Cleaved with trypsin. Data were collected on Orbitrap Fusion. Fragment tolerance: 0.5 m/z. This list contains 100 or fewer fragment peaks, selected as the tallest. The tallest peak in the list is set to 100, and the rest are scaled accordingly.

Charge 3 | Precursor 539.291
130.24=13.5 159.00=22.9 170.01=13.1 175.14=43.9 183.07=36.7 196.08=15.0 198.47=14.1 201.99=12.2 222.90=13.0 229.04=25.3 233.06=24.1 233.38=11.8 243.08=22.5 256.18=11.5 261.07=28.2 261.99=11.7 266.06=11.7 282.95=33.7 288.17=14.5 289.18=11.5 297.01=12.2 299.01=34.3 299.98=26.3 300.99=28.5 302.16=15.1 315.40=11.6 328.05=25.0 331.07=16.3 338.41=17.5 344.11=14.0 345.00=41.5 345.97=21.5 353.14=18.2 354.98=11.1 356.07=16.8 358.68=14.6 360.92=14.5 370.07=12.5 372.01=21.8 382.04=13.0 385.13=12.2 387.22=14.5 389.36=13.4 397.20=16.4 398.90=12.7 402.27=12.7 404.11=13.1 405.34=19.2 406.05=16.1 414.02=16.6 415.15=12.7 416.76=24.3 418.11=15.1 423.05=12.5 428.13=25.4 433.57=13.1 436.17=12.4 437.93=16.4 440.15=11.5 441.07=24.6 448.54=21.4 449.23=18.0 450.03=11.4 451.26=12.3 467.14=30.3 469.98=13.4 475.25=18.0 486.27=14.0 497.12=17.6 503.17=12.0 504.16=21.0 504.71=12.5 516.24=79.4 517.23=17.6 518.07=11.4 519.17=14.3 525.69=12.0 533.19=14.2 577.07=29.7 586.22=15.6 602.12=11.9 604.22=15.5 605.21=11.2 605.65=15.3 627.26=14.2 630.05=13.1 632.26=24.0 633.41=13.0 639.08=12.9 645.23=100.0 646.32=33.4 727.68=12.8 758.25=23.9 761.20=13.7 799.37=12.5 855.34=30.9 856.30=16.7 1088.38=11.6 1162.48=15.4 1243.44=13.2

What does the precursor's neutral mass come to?
Using (m/z − 1.00728) × 3, the mass is 1614.851 Da.

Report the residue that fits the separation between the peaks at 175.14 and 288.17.
The separation is 113.03, consistent with leucine or isoleucine (L/I) at residue mass 113.08.

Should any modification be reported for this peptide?
No, nothing to report.

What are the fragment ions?
mz,ion
175.14,y1
233.06,a2
243.08,b2-H2O
261.07,b2
288.17,y2
387.22,y3
428.13,y7^2
475.25,a4
486.27,b8^2
503.17,b4
516.24,y4
517.23,y4 iso1
604.22,a5
627.26,y5-H2O
632.26,b5
633.41,b5 iso1
645.23,y5
646.32,y5 iso1
761.20,b6
855.34,y7
856.30,y7 iso1

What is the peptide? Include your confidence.
FLLEEEPLEEVLR
Confidence: 99%

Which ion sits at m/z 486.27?
At m/z 486.27 the ion is b8^2, which denotes the first 8 residues (FLLEEEPL), charge 2+.

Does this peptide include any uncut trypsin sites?
Missed sites: 0.